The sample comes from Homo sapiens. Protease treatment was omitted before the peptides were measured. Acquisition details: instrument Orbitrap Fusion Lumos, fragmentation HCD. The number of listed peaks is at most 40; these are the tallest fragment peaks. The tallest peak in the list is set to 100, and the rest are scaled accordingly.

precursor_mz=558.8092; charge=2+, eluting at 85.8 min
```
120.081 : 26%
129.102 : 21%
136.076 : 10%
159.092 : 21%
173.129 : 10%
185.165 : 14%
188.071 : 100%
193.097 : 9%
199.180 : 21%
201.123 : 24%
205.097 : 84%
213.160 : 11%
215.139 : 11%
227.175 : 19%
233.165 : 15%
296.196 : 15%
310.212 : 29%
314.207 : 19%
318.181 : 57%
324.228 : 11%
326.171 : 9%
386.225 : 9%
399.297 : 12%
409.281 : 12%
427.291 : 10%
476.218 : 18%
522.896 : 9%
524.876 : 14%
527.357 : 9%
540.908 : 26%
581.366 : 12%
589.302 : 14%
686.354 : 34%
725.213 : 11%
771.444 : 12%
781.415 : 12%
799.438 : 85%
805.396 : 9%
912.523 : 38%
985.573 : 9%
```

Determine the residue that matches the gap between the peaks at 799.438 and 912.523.
Gap: 113.085 | Match: leucine or isoleucine (L/I) | Residue mass: 113.084

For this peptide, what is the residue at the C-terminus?
Tryptophan, written W.

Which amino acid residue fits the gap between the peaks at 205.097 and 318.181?
Measured gap 113.084 versus residue mass 113.084: a match to leucine or isoleucine (L/I).

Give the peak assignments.
y1 = 205.097, y2 = 318.181, y8 = 985.573, b4 = 476.218, b6 = 686.354, b7 = 799.438, b8 = 912.523, a7 = 771.444, internal LI-CO = 199.180, internal LI = 227.175, internal PLI = 324.228, W immonium = 159.092

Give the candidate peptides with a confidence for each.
{"MSKEPLILW": "secure, 99%"}

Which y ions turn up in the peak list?
y1, y2 and y8.

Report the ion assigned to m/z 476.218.
The identity of the m/z 476.218 peak is b4: the first 4 residues (MSKE), charge 1+.

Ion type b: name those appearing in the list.
b4, b6, b7 and b8.